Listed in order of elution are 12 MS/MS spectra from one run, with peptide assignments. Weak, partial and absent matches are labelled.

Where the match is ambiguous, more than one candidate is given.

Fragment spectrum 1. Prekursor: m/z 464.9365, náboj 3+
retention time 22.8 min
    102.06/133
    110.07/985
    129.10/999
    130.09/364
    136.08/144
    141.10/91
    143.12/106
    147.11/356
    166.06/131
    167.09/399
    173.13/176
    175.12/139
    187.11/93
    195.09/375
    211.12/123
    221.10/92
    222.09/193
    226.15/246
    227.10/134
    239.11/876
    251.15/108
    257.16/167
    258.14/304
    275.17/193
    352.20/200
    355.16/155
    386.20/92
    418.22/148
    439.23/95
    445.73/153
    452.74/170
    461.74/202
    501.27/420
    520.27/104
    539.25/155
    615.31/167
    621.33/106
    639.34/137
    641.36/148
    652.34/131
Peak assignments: 147.11 = y1 +K, 641.36 = b5, 418.22 = b6++ +H(cam), 461.74 = b7++ +S, 129.10 = y1-H2O, 130.09 = y1-NH3, 452.74 = b7-H2O++, 102.06 = immonium E, 110.07 = immonium H
Match: RLEIEH(cam)SVPKK (confidence 35%)
Observed mass: 1391.788 Da

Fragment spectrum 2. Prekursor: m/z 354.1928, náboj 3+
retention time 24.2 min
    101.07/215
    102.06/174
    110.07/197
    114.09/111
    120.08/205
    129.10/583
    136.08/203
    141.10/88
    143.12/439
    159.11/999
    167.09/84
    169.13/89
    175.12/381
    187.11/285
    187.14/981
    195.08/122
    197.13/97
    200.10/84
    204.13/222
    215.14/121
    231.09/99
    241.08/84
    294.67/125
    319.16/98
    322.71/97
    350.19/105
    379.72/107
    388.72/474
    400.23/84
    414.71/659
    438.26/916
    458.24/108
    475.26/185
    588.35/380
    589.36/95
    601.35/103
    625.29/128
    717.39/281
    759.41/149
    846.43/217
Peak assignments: 204.13 = y1 +K(cam), 319.16 = y2 +D, 475.26 = y3 +R, 588.35 = y4 +L, 294.67 = y4++, 717.39 = y5 +E, 846.43 = y6 +E, 215.14 = b2 +TI, 187.11 = y1-NH3, 458.24 = y3-NH3, 350.19 = y5-H2O++, 414.71 = y6-H2O++, 197.13 = b2-H2O, 187.14 = a2, 102.06 = immonium E
Match: TIEELRDK(cam) (confidence 50%) or TIEELRD(cam)K (confidence 25%)
Localization is not certain.
Observed mass: 1059.557 Da

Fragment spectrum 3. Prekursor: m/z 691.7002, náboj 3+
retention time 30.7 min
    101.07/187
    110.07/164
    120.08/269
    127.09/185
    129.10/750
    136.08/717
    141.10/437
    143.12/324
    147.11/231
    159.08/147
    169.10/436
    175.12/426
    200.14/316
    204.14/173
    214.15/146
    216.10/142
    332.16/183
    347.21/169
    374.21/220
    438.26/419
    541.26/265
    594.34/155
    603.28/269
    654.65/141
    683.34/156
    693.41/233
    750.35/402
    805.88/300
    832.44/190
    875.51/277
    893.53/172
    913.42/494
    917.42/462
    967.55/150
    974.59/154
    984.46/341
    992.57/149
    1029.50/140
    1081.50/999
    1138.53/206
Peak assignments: 175.12 = y1 +R, 374.21 = y3 +AQ, 603.28 = y5 +ND, 750.35 = y6 +F, 913.42 = y7 +Y, 984.46 = y8 +A, 1081.50 = y9 +P, 541.26 = y9++, 594.34 = b5, 693.41 = b6 +V, 347.21 = b6++, 893.53 = b8 +VT, 875.51 = b8-H2O, 438.26 = b8-H2O++, 974.59 = b9-H2O, 141.10 = int PA-CO, 169.10 = int PA, 332.16 = int PAY, 101.07 = immonium Q, 110.07 = immonium H, 120.08 = immonium F, 136.08 = immonium Y
Match: KVTH(cam)AVVTVPAYFNDAQR (confidence 70%)
Observed mass: 2072.079 Da

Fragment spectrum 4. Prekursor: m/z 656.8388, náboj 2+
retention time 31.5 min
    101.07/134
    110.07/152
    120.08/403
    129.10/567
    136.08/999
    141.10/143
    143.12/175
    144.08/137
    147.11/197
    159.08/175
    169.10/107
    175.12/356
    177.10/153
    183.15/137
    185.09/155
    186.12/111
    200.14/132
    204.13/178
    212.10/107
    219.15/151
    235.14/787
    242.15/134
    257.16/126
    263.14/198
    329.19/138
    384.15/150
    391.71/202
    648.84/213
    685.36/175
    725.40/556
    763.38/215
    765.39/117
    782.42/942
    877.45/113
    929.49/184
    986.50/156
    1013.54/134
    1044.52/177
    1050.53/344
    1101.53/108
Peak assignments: 147.11 = y1 +K, 763.38 = y6, 1050.53 = y9 +SSL, 263.14 = b2 +YV, 129.10 = y1-H2O, 235.14 = a2, 136.08 = immonium Y
Match: YVSSLTEE(cam)ISK (confidence 15%) or YVSSLTE(cam)EISK (confidence 15%)
Localization is not certain.
Observed mass: 1311.663 Da

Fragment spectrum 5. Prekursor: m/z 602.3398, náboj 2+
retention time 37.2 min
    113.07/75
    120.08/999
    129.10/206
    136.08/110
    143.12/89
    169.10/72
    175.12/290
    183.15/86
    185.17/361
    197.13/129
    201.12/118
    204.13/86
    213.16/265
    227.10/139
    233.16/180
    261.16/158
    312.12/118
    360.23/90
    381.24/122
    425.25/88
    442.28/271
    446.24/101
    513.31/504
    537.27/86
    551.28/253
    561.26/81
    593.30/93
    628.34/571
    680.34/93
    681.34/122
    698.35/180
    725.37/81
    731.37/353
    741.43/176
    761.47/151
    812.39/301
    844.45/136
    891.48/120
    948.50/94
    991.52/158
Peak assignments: nothing assigned
Match: no confident match
Observed mass: 1202.665 Da

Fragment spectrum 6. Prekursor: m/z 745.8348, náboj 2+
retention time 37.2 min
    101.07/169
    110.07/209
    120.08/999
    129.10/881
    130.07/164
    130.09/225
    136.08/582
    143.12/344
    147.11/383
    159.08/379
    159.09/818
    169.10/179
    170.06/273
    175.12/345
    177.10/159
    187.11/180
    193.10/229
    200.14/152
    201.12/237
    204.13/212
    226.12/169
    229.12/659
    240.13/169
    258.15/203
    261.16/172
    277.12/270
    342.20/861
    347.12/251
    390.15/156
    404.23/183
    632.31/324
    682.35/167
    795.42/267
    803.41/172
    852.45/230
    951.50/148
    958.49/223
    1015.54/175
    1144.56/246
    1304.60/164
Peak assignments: 147.11 = y1 +K, 795.42 = y7, 958.49 = y8 +Y, 1144.56 = y9 +E(cam), 347.12 = b2 +WC(cam), 129.10 = y1-H2O, 130.09 = y1-NH3, 258.15 = y2-H2O, 120.08 = immonium F, 136.08 = immonium Y, 159.09 = immonium W
Match: WC(cam)E(cam)YGLTFTEK (confidence 50%) or WC(cam)EYGLTFTE(cam)K (confidence 15%)
Localization is not certain.
Observed mass: 1489.655 Da

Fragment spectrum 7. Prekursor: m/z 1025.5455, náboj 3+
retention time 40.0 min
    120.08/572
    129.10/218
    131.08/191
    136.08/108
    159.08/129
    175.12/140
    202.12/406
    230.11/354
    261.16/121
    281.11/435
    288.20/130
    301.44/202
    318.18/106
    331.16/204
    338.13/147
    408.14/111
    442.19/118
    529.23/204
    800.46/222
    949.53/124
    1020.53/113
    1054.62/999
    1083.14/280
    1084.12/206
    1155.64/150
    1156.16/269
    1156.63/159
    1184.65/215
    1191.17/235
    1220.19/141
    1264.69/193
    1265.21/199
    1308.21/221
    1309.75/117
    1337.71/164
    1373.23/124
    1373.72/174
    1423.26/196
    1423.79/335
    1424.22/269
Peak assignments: 175.12 = y1 +R, 288.20 = y2 +I, 800.46 = y7, 949.53 = y17++, 1054.62 = y19++ +PI, 1155.64 = y21++ +SD, 1191.17 = y22++ +A, 1264.69 = y23++ +F, 1308.21 = y24++ +S, 1423.26 = y26++ +TE, 159.08 = b1 +(cam)-T, 230.11 = b2 +A, 331.16 = b3 +T, 442.19 = b4-H2O, 529.23 = b5-H2O, 131.08 = a1, 202.12 = a2, 120.08 = immonium F, 136.08 = immonium Y
Match: (cam)-TATESFASDPILYRPVAVALDTKGPEIR (confidence 35%)
Observed mass: 3073.615 Da

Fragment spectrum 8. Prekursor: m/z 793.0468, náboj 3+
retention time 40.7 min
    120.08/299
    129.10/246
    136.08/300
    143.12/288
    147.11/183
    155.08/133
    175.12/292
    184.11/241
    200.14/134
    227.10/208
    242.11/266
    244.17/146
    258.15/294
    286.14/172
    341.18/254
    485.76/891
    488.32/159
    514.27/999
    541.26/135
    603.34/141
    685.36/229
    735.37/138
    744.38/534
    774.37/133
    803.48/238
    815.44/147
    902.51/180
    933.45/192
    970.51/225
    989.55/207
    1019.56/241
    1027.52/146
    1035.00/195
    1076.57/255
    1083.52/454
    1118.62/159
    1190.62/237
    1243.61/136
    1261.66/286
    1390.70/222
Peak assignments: 175.12 = y1 +R, 774.37 = y7, 514.27 = y9++ +PR, 1035.00 = y18++, 1083.52 = y19++ +P, 184.11 = a2, 286.14 = int DAV, 120.08 = immonium F
Match: NPPGFAFVEFEDPRD(cam)AADAVR (confidence 10%) or NPPGFAFVEFEDPRDAAD(cam)AVR (confidence 10%) or NPPGFAFVEFED(cam)PRDAADAVR (confidence 5%) or NPPGFAFVE(cam)FEDPRDAADAVR (confidence 5%)
Localization is not certain.
Observed mass: 2376.119 Da

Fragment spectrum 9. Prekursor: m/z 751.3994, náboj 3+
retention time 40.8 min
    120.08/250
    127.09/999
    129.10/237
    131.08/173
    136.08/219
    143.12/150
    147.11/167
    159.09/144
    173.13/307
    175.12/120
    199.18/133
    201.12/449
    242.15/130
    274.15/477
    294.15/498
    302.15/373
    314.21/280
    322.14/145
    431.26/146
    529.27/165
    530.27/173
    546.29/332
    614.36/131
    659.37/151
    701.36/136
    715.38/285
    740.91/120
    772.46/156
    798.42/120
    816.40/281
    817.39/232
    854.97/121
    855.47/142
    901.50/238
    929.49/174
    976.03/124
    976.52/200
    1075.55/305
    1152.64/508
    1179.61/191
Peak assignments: 147.11 = y1 +K, 614.36 = y6, 1152.64 = y11, 740.91 = y14++ +TNL, 798.42 = y15++ +D, 854.97 = y16++ +L, 976.03 = y18++ +LE, 302.15 = b2 +(cam)-PF, 129.10 = y1-H2O, 1179.61 = b10-H2O, 127.09 = a1, 274.15 = a2, 242.15 = int AGL, 120.08 = immonium F, 855.47 = y16++ isotope
Match: (cam)-PFLELDTNLPADRVPAGLEK (confidence 30%)
Observed mass: 2251.176 Da

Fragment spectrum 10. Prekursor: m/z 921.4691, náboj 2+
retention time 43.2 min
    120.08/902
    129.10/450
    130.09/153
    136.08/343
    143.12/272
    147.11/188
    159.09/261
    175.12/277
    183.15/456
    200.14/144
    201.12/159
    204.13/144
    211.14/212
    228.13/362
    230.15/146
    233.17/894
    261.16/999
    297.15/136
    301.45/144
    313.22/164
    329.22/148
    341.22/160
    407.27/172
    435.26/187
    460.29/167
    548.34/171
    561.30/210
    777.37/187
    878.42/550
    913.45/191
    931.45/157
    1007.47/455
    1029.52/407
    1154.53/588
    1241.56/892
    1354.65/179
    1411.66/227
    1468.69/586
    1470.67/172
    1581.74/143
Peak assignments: 175.12 = y1 +R, 561.30 = y4 +E(cam)SL, 777.37 = y6 +TD, 878.42 = y7 +T, 1007.47 = y8 +E, 1154.53 = y9 +F, 1241.56 = y10 +S, 1354.65 = y11 +L, 1411.66 = y12 +G, 1468.69 = y13 +G, 261.16 = b2 +LF, 233.17 = a2, 201.12 = int LS, 228.13 = int IGG, 341.22 = int IGGL, 120.08 = immonium F
Match: LFIGGLSFETTDE(cam)SLR (confidence 70%)
Observed mass: 1840.924 Da

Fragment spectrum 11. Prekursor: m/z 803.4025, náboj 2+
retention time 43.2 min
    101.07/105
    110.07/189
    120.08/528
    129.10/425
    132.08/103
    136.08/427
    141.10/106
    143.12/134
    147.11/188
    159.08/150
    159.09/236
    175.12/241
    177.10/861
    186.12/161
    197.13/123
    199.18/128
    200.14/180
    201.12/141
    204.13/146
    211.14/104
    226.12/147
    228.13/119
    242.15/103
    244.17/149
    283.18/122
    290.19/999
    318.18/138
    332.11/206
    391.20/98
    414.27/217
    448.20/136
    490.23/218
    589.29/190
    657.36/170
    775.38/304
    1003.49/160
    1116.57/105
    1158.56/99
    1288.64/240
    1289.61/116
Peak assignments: 147.11 = y1 +K, 589.29 = y5, 775.38 = y6 +W, 1003.49 = y8 +EV, 1116.57 = y9 +I, 1288.64 = y11 +GD, 318.18 = b2 +(cam)-FL, 490.23 = b4 +GD, 129.10 = y1-H2O, 177.10 = a1, 290.19 = a2, 101.07 = immonium Q, 120.08 = immonium F, 159.09 = immonium W
Match: (cam)-FLGDIEVWNQAEK (confidence 65%)
Observed mass: 1604.790 Da

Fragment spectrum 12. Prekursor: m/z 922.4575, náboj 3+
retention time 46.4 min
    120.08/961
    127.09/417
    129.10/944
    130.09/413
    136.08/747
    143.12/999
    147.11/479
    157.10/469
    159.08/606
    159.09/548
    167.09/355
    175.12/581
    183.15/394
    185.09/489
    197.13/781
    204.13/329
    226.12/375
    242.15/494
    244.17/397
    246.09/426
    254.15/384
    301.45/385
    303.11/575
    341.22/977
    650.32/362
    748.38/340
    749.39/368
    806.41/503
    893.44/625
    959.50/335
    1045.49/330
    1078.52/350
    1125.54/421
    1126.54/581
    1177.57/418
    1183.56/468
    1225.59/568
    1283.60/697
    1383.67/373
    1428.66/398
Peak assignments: 175.12 = y1 +R, 650.32 = y5, 749.39 = y6 +V, 806.41 = y7 +G, 893.44 = y8 +S, 1125.54 = y10 +TM, 1283.60 = y12 +SA, 748.38 = y14++ +LV, 1126.54 = y20++, 1225.59 = y22++ +PT, 1383.67 = b12, 197.13 = b2-H2O, 136.08 = immonium Y
Match: LTTPTYGDLNH(cam)LVSATMSGVTTC(cam)LR (confidence 20%) or LTTPTYGD(cam)LNHLVSATMSGVTTC(cam)LR (confidence 10%) or (cam)-LTTPTYGDLNHLVSATMSGVTTC(cam)LR (confidence 5%)
Localization is not certain.
Observed mass: 2764.351 Da

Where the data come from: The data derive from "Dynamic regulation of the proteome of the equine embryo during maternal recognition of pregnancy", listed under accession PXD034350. organism=Equus caballus. The study examines how the proteome and transcriptome of the equine embryo change during maternal recognition of pregnancy. Embryos were collected by uterine flushing from mares on days 10 to 13 after ovulation, and proteins were compared mainly between small (≤5 mm) and large (≥7 mm) embryos. Embryo samples concentrated on 10K Amicon filters, short SDS-PAGE, in-gel reduction, alkylation, LysC and trypsin digestion; nano-LC on a 50 cm C18 EasySpray column coupled to a Q Exactive HF-X, data-dependent acquisition, MaxQuant analysis. Sample details: material: embryo (conceptus). Proteolysis: trypsin. Fragmentation was done with HCD.